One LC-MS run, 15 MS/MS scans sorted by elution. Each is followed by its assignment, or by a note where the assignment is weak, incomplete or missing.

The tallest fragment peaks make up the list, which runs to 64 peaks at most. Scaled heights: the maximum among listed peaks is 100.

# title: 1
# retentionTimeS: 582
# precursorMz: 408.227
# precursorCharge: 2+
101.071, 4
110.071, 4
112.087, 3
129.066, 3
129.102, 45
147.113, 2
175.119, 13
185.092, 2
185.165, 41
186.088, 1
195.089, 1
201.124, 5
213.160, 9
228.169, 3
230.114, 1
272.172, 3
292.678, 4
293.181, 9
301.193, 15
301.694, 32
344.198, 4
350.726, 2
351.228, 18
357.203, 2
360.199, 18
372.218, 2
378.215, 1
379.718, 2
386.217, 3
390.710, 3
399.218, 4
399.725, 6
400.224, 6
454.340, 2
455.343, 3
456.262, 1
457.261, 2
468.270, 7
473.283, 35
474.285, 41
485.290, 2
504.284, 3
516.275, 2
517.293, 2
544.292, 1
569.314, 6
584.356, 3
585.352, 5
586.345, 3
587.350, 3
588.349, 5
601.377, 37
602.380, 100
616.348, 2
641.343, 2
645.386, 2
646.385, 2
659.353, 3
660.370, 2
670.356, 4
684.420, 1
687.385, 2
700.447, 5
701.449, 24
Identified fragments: 175.119 y1+; 272.172 y2+; 586.345 y5+; 687.385 y6+; 344.198 y6++; 230.114 b2+; 544.292 b5+; 641.343 b6+; 569.314 y5-NH3+; 670.356 y6-NH3+; 101.071 a1+; 399.218 p-H2O++; 112.087 Imm-R-NH3
Candidate peptides:
1. QTGRTPR 90%
Molecular formula: C32H58N14O11; Intensity explained: 9%; Cleavages seen: 4 of 6; Protein match: Pyridoxal phosphate-dependent aminotransferase (CXU22_08810, A0A2N8HDF8)
Probable second peptide in the scan: IVKLGQR (2+, m/z 407.27): 213.160 b2+; 360.199 y3+; 454.340 b4+; 473.283 y4+; 601.377 y5+; 700.447 y6+

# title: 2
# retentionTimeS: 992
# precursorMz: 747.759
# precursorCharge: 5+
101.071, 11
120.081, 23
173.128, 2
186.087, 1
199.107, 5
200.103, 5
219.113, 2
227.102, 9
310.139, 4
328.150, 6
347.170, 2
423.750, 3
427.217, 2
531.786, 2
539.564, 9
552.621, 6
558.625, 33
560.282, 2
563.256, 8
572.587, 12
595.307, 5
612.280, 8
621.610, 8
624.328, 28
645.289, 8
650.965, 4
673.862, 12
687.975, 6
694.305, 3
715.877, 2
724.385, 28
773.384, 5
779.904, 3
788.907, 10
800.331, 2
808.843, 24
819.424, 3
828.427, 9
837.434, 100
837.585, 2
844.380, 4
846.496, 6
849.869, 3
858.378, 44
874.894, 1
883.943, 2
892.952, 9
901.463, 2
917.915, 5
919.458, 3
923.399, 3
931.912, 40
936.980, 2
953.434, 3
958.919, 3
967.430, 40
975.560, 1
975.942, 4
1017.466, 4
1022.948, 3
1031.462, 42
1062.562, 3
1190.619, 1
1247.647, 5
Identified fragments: 846.496 y7+; 423.750 y7++; 1062.562 y9+; 531.786 y9++; 1190.619 y11+; 1247.647 y12+; 624.328 y12++; 673.862 y13++; 724.385 y14++; 788.907 y15++; 837.434 y16++; 558.625 y16+++; 901.463 y17++; 936.980 y18++; 186.087 b2+; 694.305 b11++; 808.843 b14++; 539.564 b14+++; 858.378 b15++; 572.587 b15+++; 931.912 b16++; 621.610 b16+++; 967.430 b17++; 645.289 b17+++; 1031.462 b18++; 687.975 b18+++; 715.877 y14-NH3++; 779.904 y15-H2O++; 828.427 y16-H2O++; 892.952 y17-NH3++; 800.331 b14-NH3++; 849.869 b15-NH3++; 923.399 b16-NH3++; 958.919 b17-NH3++; 1022.948 b18-NH3++; 199.107 int(PE-CO); 200.103 int(AQ); 219.113 int(FA); 227.102 int(PE); 310.139 int(PET-H2O); 328.150 int(PET); 347.170 int(FAQ); 427.217 int(PETV); 101.071 Imm-Q; 120.081 Imm-F
Candidate peptides:
1. NAEQQERHEQHGGDVFAQPETVGGASEGPFNKRK 90%
Molecular formula: C157H240N52O55; Intensity explained: 89%; Cleavages seen: 14 of 33; Protein match: Uncharacterized protein (Amuc_1129, B2UR70)

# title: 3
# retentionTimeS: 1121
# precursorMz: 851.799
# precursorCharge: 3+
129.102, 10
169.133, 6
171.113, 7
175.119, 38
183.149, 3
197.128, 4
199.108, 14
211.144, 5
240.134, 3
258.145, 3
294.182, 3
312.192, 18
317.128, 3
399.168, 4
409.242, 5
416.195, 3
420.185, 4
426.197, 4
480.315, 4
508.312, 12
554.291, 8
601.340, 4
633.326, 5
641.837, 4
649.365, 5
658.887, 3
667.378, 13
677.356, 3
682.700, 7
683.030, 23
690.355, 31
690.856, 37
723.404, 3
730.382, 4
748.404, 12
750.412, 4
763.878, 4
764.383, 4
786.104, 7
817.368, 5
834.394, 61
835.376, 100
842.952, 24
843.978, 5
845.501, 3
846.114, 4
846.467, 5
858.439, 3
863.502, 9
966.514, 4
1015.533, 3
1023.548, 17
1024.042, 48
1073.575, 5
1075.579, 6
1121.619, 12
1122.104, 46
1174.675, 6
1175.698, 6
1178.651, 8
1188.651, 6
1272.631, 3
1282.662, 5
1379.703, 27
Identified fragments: 601.340 y6+; 730.382 y7+; 858.439 y8+; 1282.662 y12+; 641.837 y12++; 1379.703 y13+; 690.355 y13++; 1023.548 y19++; 1121.619 y21++; 199.108 b2+; 312.192 b3+; 409.242 b4+; 508.312 b5+; 1174.675 b11+; 633.326 y12-NH3++; 966.514 y18-NH3++; 294.182 b3-H2O+; 171.113 a2+; 480.315 a5+; 846.114 p-NH3+++; 426.197 int(PEAQ); 554.291 int(PEAQK); 667.378 int(PEAQKI); 690.856 y13++ iso1
Candidate peptides:
1. TPLPVPEAQKIPPAQQQESGGRKP 90%
Molecular formula: C112H185N33O35; Intensity explained: 33%; Cleavages seen: 9 of 23; Protein match: ErfK/YbiS/YcfS/YnhG family protein (Amuc_0820, B2UQB8)

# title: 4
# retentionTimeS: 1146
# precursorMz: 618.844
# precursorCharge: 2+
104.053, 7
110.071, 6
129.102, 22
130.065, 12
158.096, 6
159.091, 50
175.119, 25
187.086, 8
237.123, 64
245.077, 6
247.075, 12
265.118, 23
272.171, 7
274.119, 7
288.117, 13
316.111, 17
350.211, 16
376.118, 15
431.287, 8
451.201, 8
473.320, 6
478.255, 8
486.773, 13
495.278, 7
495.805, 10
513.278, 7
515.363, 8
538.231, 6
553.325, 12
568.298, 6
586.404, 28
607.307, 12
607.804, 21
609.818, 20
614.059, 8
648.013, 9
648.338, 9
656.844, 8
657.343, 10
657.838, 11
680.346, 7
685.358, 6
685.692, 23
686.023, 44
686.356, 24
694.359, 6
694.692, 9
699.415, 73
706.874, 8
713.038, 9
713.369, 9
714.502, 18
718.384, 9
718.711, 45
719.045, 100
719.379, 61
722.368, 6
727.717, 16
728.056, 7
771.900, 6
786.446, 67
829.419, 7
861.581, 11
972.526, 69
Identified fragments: 175.119 y1+; 515.363 y4+; 586.404 y5+; 714.502 y6+; 861.581 y7+; 431.287 y7++; 495.805 y8++; 553.325 y9++; 247.075 b2+; 376.118 b3+; 104.053 Imm-M
Candidate peptides:
1. MDEFKALVKR 90%
Molecular formula: C55H93N15O15S; Intensity explained: 13%; Cleavages seen: 7 of 9; Protein match: Alpha amylase catalytic region (Amuc_1637, B2UM13)
Probable second peptide in the scan: TYWSPEAVKR (2+, m/z 618.82): 265.118 b2+; 451.201 b3+; 473.320 y4+; 538.231 b4+; 699.415 y6+; 786.446 y7+; 972.526 y8+

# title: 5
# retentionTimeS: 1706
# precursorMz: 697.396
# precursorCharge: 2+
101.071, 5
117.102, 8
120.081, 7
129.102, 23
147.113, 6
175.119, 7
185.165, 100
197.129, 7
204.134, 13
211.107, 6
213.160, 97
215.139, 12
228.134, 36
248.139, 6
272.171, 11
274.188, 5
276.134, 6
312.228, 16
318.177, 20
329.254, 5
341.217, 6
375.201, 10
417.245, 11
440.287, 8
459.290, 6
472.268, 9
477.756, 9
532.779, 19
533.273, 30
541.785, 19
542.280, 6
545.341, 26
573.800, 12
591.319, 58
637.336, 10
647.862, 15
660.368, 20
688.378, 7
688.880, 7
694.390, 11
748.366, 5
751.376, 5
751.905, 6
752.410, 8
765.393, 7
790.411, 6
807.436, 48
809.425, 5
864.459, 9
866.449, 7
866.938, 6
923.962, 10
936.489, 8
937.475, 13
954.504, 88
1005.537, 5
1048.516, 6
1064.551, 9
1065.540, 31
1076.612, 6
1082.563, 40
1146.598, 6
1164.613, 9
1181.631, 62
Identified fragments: 147.113 y1+; 204.134 y2+; 318.177 y3+; 417.245 y4+; 545.341 y5+; 660.368 y6+; 807.436 y7+; 954.504 y8+; 477.756 y8++; 1082.563 y9+; 541.785 y9++; 1181.631 y10+; 591.319 y10++; 647.862 y11++; 213.160 b2+; 312.228 b3+; 440.287 b4+; 1076.612 b9+; 129.102 y1-H2O+; 790.411 y7-NH3+; 936.489 y8-H2O+; 937.475 y8-NH3+; 1064.551 y9-H2O+; 1065.540 y9-NH3+; 532.779 y9-H2O++; 533.273 y9-NH3++; 1164.613 y10-NH3+; 185.165 a2+; 688.880 p-NH3++; 228.134 int(VQ); 248.139 int(QF-CO); 276.134 int(QF); 341.217 int(IVQ); 375.201 int(VQF); 101.071 Imm-Q; 120.081 Imm-F
Candidate peptides:
1. VIVQFFDKVNGK 99%
Molecular formula: C66H104N16O17; Intensity explained: 81%; Cleavages seen: 11 of 11; Protein match: Uncharacterized protein (Amuc_1787, B2UMP9)

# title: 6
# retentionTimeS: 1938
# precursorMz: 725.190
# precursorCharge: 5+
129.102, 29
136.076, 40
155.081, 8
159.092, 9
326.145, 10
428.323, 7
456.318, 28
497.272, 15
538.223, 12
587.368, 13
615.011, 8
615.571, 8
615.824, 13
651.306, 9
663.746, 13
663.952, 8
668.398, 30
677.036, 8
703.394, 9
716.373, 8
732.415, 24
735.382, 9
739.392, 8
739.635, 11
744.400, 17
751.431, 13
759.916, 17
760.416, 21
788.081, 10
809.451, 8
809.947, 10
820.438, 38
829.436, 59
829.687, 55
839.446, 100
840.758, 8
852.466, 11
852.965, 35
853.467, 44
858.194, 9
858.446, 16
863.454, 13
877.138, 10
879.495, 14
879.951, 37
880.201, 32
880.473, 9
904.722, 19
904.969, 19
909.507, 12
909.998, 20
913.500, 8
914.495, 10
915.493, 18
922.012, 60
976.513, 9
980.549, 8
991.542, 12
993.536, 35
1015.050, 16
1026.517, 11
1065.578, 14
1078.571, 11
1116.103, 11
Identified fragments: 732.415 y7+; 863.454 y8+; 1026.517 y9+; 922.012 y17++; 615.011 y17+++; 1015.050 y18++; 677.036 y18+++; 1116.103 y20++; 744.400 y20+++; 788.081 y21+++; 820.438 y22+++; 839.446 y23+++; 877.138 y24+++; 456.318 b4+; 668.398 b6+; 879.495 b8+; 993.536 b9+; 497.272 b9++; 129.102 y1-H2O+; 913.500 y17-NH3++; 976.513 b9-NH3+; 428.323 a4+; 155.081 int(GP); 326.145 int(PNN); 538.223 int(PDPNN); 651.306 int(PDPNNI); 136.076 Imm-Y; 159.092 Imm-W
Candidate peptides:
1. KITIPDPNNIGPMTTWPPRKPGAIYMGGFRAPK 90%
Molecular formula: C166H261N45O42S2; Intensity explained: 48%; Cleavages seen: 13 of 32; Protein match: Glycosyl hydrolase family 109 protein 1 (Amuc_0017, B2UL75)

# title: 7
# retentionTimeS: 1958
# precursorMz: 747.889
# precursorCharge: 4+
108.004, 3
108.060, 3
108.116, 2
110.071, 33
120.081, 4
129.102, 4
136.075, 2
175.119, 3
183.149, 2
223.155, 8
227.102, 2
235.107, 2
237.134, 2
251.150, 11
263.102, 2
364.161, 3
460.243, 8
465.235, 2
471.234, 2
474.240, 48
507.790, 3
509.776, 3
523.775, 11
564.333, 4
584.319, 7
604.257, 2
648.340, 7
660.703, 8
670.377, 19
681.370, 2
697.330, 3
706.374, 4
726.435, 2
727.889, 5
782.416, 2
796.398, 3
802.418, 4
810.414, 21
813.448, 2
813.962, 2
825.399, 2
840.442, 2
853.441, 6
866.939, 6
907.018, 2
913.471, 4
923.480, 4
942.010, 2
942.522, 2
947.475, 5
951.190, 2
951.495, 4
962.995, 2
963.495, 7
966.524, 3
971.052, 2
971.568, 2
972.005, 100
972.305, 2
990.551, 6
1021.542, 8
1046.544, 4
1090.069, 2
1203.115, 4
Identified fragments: 175.119 y1+; 726.435 y5+; 670.377 y10++; 727.889 y11++; 866.939 y13++; 923.480 y14++; 972.005 y15++; 648.340 y15+++; 1021.542 y16++; 1090.069 y17++; 1203.115 y19++; 802.418 y19+++; 913.471 y22+++; 251.150 b2+; 471.234 b4+; 584.319 b5+; 681.370 b6+; 810.414 b7+; 947.475 b8+; 474.240 b8++; 1046.544 b9+; 523.775 b9++; 825.399 b14++; 962.995 y15-H2O++; 963.495 y15-NH3++; 465.235 b8-H2O++; 223.155 a2+; 782.416 a7+; 227.102 int(PE); 237.134 int(HV); 364.161 int(PEH); 604.257 int(PLYDD); 110.071 Imm-H; 120.081 Imm-F; 136.075 Imm-Y
Candidate peptides:
1. HLGYLPEHVPLYDDQRVTEYLKFR 99%
Molecular formula: C139H206N36O38; Intensity explained: 79%; Cleavages seen: 13 of 23; Protein match: ABC transporter related (Amuc_0003, B2UL61)

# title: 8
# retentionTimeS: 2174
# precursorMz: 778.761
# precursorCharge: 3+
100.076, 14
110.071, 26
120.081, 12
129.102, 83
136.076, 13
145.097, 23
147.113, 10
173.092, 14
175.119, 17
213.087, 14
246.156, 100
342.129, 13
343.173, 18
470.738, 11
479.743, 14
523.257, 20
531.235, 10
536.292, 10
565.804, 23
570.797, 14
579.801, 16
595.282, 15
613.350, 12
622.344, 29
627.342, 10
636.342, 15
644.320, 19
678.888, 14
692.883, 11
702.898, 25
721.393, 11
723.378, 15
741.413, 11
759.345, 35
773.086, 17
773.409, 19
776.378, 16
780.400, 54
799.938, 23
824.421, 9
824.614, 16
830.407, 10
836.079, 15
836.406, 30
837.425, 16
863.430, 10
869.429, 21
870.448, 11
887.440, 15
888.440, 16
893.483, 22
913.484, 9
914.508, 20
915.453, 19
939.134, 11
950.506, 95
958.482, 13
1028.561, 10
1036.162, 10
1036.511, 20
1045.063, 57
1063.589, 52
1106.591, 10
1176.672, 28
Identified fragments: 175.119 y1+; 246.156 y2+; 595.282 y5+; 723.378 y6+; 780.400 y7+; 893.483 y8+; 950.506 y9+; 1063.589 y10+; 1176.672 y11+; 343.173 b3+; 531.235 b5+; 644.320 b6+; 759.345 b7+; 887.440 b8+; 958.482 b9+; 479.743 b9++; 523.257 b10++; 579.801 b11++; 636.342 b12++; 692.883 b13++; 721.393 b14++; 1045.063 b20++; 869.429 b8-H2O+; 470.738 b9-H2O++; 570.797 b11-H2O++; 627.342 b12-H2O++; 773.086 p-NH3+++; 136.076 Imm-Y; 888.440 b8+ iso1
Candidate peptides:
1. RADGMLDKASILLGLGKYADAR 99%
Molecular formula: C101H172N30O31S; Intensity explained: 55%; Cleavages seen: 16 of 21; Protein match: Tetratricopeptide TPR_2 repeat protein (Amuc_1240, B2URI0)

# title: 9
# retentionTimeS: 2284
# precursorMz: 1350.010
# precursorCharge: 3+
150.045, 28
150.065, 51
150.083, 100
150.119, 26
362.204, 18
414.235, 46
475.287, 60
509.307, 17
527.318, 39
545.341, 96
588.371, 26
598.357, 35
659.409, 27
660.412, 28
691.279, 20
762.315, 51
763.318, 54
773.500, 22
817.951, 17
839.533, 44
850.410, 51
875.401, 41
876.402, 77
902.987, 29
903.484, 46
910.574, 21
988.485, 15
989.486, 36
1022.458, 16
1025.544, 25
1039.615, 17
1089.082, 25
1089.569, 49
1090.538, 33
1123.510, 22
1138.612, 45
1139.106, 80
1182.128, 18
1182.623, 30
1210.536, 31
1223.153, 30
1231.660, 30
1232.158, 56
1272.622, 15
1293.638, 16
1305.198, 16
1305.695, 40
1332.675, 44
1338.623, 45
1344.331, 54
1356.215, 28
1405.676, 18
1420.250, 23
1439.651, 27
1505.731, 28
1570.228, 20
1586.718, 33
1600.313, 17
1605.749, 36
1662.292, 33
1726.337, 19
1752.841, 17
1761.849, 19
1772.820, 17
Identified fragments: 545.341 y5+; 850.410 y8+; 1022.458 y10+; 1123.510 y11+; 1210.536 y12+; 1439.651 y15+; 1586.718 y16+; 1772.820 y18+; 414.235 b5+; 527.318 b6+; 598.357 b7+; 839.533 b9+; 910.574 b10+; 1039.615 b11+; 902.987 b18++; 1089.082 b21++; 1138.612 b22++; 1182.128 b23++; 1231.660 b24++; 1305.198 b25++; 1752.841 y34-NH3++; 509.307 b6-H2O+; 1223.153 b24-NH3++; 1344.331 p-NH3+++; 903.484 b18++ iso1; 1139.106 b22++ iso1; 1182.623 b23++ iso1; 1232.158 b24++ iso1; 1305.695 b25++ iso1
Candidate peptides:
1. AVTAALAKIAEAEHEKGNPFQVSVFTGASTGDSCDGILSR 90%
Molecular formula: C174H279N49O60S; Intensity explained: 47%; Cleavages seen: 17 of 39; Protein match: Succinate CoA transferase (Amuc_0206, B2UMA1)

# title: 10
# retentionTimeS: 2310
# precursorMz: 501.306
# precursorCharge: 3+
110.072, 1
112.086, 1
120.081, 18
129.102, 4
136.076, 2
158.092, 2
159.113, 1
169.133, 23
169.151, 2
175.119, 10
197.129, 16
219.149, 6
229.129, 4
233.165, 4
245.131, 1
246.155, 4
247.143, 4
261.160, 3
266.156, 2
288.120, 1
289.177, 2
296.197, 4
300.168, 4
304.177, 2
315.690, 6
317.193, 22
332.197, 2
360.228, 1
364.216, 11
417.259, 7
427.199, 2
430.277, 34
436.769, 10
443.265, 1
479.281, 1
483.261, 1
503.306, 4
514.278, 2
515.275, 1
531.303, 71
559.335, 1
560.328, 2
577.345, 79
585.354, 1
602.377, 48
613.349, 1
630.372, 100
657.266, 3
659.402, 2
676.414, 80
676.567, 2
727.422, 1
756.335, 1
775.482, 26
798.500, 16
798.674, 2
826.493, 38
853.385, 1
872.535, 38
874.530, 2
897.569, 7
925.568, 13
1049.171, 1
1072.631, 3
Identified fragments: 175.119 y1+; 246.155 y2+; 317.193 y3+; 430.277 y4+; 577.345 y5+; 289.177 y5++; 676.414 y6+; 775.482 y7+; 872.535 y8+; 436.769 y8++; 304.177 b2+; 417.259 b3+; 531.303 b4+; 266.156 b4++; 630.372 b5+; 315.690 b5++; 727.422 b6+; 364.216 b6++; 826.493 b7+; 925.568 b8+; 1072.631 b9+; 158.092 y1-NH3+; 229.129 y2-NH3+; 300.168 y3-NH3+; 514.278 b4-NH3+; 613.349 b5-NH3+; 503.306 a4+; 602.377 a5+; 798.500 a7+; 897.569 a8+; 169.133 int(VP-CO); 197.129 int(VP); 219.149 int(VF-CO); 233.165 int(FL-CO); 247.143 int(VF); 261.160 int(FL); 296.197 int(VPV); 332.197 int(FLA); 360.228 int(VFL); 443.265 int(PVVF); 112.086 Imm-R-NH3; 120.081 Imm-F
Candidate peptides:
1. RFLNVPVVFLAAR 99%
Molecular formula: C72H116N20O15; Intensity explained: 95%; Cleavages seen: 11 of 12; Protein match: Putative ATP-binding protein (Amuc_0350, B2UMY3)

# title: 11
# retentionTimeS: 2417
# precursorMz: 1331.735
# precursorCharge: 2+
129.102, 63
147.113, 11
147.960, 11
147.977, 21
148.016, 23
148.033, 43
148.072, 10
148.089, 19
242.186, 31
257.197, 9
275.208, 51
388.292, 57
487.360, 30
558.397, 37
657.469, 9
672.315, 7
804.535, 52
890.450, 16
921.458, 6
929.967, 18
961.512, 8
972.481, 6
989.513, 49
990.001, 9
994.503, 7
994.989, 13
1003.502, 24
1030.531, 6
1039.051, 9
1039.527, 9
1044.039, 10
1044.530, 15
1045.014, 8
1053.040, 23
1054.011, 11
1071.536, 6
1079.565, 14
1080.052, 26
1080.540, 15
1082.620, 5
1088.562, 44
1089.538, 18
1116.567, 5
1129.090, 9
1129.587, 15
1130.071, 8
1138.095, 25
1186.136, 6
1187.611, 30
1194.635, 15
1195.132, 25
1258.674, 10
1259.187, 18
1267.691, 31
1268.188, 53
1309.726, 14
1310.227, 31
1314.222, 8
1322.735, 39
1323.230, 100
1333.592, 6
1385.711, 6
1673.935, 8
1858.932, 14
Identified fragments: 147.113 y1+; 275.208 y2+; 388.292 y3+; 487.360 y4+; 558.397 y5+; 657.469 y6+; 804.535 y7+; 1673.935 y16+; 890.450 b9+; 989.513 b10+; 1187.611 b12+; 1385.711 b14+; 1858.932 b19+; 929.967 b19++; 1003.502 b20++; 1053.040 b21++; 1088.562 b22++; 1138.095 b23++; 1194.635 b24++; 1258.674 b25++; 129.102 y1-H2O+; 257.197 y2-H2O+; 972.481 b10-NH3+; 921.458 b19-NH3++; 994.503 b20-H2O++; 994.989 b20-NH3++; 1044.039 b21-H2O++; 1044.530 b21-NH3++; 1079.565 b22-H2O++; 1080.052 b22-NH3++; 1129.090 b23-H2O++; 1129.587 b23-NH3++; 1186.136 b24-NH3++; 1322.735 p-H2O++; 1323.230 p-NH3++; 242.186 int(LK); 1195.132 b24++ iso1; 1259.187 b25++ iso1
Candidate peptides:
1. GSLNGASFRVPTPTGSLTDFVAVLKK 90%
Molecular formula: C120H196N32O36; Intensity explained: 71%; Cleavages seen: 11 of 25; Protein match: Glyceraldehyde-3-phosphate dehydrogenase (Amuc_1417, B2UKW7)

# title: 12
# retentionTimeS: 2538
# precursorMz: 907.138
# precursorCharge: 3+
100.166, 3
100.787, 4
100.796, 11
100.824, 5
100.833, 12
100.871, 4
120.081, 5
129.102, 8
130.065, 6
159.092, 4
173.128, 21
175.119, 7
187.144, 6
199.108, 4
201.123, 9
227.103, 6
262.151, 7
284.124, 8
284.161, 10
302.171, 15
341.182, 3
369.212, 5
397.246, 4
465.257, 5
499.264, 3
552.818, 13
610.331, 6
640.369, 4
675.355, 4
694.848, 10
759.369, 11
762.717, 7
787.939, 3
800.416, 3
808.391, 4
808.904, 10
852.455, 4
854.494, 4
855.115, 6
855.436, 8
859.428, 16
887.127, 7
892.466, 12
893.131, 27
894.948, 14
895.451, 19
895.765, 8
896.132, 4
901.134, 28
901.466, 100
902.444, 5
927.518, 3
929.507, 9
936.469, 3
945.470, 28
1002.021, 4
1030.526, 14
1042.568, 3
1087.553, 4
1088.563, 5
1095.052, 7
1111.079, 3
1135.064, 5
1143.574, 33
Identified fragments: 175.119 y1+; 552.818 y9++; 610.331 y10++; 787.939 y13++; 852.455 y14++; 1111.079 y18++; 499.264 b4+; 808.391 b13++; 120.081 b2-NH3++; 901.134 p-H2O+++; 901.466 p-NH3+++
Candidate peptides:
1. RVNERTMEELLEDYNRLIAQAR 90%
Molecular formula: C114H191N37O38S; Intensity explained: 28%; Cleavages seen: 6 of 21; Protein match: Dihydrolipoamide acetyltransferase component of pyruvate dehydrogenase complex (Amuc_0885, B2UQI3)

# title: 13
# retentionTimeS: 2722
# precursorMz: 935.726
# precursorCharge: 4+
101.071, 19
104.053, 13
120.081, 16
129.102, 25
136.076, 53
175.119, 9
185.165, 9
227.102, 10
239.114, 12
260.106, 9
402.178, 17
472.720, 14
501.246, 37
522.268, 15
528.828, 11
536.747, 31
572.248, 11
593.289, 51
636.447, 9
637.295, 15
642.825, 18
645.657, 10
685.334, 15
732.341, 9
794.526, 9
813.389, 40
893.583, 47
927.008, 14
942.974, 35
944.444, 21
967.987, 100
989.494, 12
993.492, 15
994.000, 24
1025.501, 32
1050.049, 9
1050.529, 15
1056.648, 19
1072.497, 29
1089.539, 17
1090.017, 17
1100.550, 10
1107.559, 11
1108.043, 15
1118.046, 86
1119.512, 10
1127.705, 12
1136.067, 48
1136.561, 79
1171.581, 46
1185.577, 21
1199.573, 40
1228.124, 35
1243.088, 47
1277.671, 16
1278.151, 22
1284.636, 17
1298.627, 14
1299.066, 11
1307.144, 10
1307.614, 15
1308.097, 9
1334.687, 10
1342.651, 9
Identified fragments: 175.119 y1+; 522.268 y4+; 637.295 y5+; 813.389 y13++; 967.987 y16++; 645.657 y16+++; 1025.501 y17++; 1089.539 y18++; 1118.046 y19++; 1199.573 y20++; 1243.088 y21++; 1342.651 y23++; 636.447 b6+; 893.583 b9+; 1056.648 b10+; 528.828 b10++; 101.071 Imm-Q; 104.053 Imm-M; 120.081 Imm-F; 136.076 Imm-Y
Candidate peptides:
1. APIKLITGVYAQSYGQDPLVEEVRKMTDDFAER 90%
Molecular formula: C166H263N43O53S; Intensity explained: 41%; Cleavages seen: 13 of 32; Protein match: methylmalonyl-CoA mutase (Amuc_1983, B2UNS8)
Probable second peptide in the scan: THYVPSQMQLVIAGDITPEQGKAWVEKYFGSMK (4+, m/z 935.47): 239.114 b2+; 402.178 b3+; 501.246 b4+; 685.334 b6+; 732.341 y6+; 1072.497 b9+; 1185.577 b10+; 1284.636 b11+

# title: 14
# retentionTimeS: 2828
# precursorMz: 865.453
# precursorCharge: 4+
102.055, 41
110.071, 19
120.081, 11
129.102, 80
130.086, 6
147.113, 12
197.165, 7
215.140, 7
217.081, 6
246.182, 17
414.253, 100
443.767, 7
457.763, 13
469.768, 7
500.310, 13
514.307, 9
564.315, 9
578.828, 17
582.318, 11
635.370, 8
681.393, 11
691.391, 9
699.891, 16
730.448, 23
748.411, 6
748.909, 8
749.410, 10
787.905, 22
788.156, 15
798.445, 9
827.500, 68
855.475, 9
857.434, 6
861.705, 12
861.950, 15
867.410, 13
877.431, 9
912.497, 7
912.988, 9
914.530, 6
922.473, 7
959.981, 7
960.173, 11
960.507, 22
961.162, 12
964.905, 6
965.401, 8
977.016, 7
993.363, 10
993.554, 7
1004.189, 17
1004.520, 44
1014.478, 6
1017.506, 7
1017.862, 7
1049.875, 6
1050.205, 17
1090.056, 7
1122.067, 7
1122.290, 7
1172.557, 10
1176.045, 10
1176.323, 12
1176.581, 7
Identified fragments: 748.411 y14++; 582.318 b5+; 993.554 y9-NH3+; 867.410 b16-H2O++; 102.055 Imm-E; 110.071 Imm-H; 748.909 y14++ iso1; 749.410 y14++ iso2
Candidate peptides:
1. LSLHMLGREPSTNAEDLVDVAAEIAMGRPLPR 60%
2. none of these 40%

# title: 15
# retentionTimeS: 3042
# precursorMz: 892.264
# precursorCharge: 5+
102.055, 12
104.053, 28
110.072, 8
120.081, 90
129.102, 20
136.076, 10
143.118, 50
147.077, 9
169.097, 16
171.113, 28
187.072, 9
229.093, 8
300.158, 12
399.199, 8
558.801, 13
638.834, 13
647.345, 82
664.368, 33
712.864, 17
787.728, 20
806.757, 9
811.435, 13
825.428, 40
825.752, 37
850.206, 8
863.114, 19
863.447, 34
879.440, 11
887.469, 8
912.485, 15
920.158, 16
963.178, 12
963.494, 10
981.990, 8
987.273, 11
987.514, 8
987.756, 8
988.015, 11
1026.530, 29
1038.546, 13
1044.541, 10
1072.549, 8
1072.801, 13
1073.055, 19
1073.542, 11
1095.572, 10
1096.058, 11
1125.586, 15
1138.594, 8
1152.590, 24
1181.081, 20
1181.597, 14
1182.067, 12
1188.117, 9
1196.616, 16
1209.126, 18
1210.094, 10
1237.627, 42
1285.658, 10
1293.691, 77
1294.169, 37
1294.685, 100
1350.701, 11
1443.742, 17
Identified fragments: 664.368 y5+; 811.435 y6+; 912.485 y7+; 1026.530 y8+; 1125.586 y9+; 1196.616 y10+; 1293.691 y11+; 647.345 y11++; 712.864 y12++; 879.440 y15++; 171.113 b2+; 399.199 b4+; 1181.081 b21++; 787.728 b21+++; 1237.627 b22++; 825.428 b22+++; 1294.169 b23++; 863.114 b23+++; 1350.701 b24++; 1443.742 b26++; 129.102 y1-H2O+; 638.834 y11-NH3++; 1285.658 b23-NH3++; 143.118 a2+; 169.097 int(PA); 187.072 int(DA); 229.093 int(NN); 300.158 int(DAL); 102.055 Imm-E; 104.053 Imm-M; 110.072 Imm-H; 120.081 Imm-F; 136.076 Imm-Y; 863.447 b23+++ iso1; 1294.685 y11+ iso1
Candidate peptides:
1. AVNNLVDSHHYVDALERLNEALLIGEFMPAVNTFPYEKK 90%
Molecular formula: C202H310N52O60S; Intensity explained: 73%; Cleavages seen: 15 of 38; Protein match: Tetratricopeptide repeat protein (Amuc_0965, B2UQR2)

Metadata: This sample is of Akkermansia muciniphila ATCC BAA-835 origin. Sample conditions: strain: MucT (ATCC BAA-835); material: cells; medium: basal medium; treatment: vehicle control; time: 21 h. The proteins had been digested by trypsin. Instrument and fragmentation method: Orbitrap Exploris 480, HCD.